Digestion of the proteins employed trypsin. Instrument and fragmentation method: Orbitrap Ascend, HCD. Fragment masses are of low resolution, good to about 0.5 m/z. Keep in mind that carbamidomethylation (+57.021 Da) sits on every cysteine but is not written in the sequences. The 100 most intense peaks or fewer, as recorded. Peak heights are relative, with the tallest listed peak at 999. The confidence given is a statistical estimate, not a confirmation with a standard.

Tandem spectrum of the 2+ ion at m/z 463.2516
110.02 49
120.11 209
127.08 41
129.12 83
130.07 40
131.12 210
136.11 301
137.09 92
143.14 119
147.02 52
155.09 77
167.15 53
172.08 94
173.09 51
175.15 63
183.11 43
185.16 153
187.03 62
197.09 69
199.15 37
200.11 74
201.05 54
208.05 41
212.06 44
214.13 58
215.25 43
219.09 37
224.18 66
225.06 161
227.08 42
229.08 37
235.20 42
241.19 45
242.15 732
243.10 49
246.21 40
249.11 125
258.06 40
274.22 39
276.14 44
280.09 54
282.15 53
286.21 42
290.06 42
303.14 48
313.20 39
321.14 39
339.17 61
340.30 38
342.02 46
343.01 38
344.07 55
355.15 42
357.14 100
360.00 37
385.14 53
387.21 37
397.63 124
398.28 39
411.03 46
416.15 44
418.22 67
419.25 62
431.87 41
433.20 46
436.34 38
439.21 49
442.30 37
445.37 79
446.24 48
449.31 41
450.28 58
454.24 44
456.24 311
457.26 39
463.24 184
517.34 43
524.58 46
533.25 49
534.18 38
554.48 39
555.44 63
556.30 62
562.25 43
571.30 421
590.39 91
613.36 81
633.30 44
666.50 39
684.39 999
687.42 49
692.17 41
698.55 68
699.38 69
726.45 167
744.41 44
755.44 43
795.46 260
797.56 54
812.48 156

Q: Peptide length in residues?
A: 8 residues.

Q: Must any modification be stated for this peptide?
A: Yes. Mods: a heavy SILAC label on R8.

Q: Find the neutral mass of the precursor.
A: The calculation (m/z − 1.00728) × 2 returns 924.489 Da.

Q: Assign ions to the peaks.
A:
* 185.16 = y1 +R[Label:13C(6)15N(4)]
* 357.14 = y3 +DG
* 456.24 = y4 +V
* 571.30 = y5 +D
* 684.39 = y6 +I
* 812.48 = y7 +Q
* 167.15 = y1-H2O
* 339.17 = y3-H2O
* 439.21 = y4-NH3
* 795.46 = y7-NH3
* 225.06 = b2-NH3 or y2-NH3
* 242.15 = y2 or b2
* 457.26 = y4 isotope

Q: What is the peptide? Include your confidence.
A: LQIDVDGR[Label:13C(6)15N(4)]
ID confidence: 99%

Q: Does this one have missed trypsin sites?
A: Count: 0.

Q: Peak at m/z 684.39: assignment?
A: m/z 684.39 = y6; the last 6 residues (IDVDGR), charge 1+.

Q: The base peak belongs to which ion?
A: m/z 684.39 is assigned as y6, that is, the last 6 residues (IDVDGR), charge 1+.

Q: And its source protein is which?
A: RNA cytosine C(5)-methyltransferase NSUN2 (NSUN2, Q08J23), residues 249 to 256.